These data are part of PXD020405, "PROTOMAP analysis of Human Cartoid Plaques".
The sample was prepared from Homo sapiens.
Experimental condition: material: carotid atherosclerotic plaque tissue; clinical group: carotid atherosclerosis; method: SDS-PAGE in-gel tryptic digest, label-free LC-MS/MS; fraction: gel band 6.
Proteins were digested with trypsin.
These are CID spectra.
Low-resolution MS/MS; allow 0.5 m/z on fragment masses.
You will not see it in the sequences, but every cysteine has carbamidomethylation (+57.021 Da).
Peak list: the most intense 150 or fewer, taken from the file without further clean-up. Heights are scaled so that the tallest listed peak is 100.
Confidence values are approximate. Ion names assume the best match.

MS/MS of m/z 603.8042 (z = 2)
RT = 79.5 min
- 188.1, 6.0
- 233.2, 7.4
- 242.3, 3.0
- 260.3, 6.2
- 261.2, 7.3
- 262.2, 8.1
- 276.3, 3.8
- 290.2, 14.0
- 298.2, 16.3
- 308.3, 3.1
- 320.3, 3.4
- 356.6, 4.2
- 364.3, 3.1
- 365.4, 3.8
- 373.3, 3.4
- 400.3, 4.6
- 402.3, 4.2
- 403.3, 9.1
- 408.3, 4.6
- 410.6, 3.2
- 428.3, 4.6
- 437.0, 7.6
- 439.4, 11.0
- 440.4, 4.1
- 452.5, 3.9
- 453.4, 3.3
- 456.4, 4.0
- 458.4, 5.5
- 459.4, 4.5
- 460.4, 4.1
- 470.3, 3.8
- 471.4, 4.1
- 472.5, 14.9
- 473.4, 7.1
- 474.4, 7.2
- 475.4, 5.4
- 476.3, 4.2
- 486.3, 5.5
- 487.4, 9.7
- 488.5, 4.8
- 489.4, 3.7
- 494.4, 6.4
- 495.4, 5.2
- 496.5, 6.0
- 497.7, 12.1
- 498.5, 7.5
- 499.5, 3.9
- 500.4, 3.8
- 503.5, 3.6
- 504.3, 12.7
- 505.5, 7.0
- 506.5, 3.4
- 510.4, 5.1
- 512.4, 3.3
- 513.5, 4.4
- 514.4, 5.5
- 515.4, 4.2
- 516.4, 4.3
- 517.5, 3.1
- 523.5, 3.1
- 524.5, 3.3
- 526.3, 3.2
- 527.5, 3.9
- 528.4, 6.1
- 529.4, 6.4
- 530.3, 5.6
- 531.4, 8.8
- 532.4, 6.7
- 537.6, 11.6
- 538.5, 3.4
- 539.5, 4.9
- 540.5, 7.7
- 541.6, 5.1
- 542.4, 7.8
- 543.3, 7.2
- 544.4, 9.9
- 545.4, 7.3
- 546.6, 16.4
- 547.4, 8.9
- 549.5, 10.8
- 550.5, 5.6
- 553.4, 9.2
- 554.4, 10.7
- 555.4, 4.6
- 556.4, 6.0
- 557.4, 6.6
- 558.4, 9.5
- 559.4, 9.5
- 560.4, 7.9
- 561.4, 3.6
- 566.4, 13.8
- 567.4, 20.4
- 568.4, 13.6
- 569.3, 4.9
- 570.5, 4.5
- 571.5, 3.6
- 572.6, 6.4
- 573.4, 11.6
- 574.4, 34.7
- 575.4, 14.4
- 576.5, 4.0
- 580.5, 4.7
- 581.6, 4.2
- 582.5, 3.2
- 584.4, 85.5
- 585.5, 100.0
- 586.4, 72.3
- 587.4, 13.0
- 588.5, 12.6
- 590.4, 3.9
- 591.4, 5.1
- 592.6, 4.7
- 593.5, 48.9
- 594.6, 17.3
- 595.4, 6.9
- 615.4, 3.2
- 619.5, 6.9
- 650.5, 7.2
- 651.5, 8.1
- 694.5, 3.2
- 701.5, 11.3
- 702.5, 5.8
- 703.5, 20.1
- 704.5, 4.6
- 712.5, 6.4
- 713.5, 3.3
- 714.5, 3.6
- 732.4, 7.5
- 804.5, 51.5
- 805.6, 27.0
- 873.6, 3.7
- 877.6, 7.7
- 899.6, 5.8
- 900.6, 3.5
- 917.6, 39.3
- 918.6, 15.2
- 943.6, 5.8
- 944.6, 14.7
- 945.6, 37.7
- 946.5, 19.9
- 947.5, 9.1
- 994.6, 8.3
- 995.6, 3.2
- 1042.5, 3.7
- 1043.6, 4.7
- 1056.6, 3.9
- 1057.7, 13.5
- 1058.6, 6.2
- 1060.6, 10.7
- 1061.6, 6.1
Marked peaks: no ion series assigned
Proposed peptide: not identified
Measured neutral mass: 1205.594 Da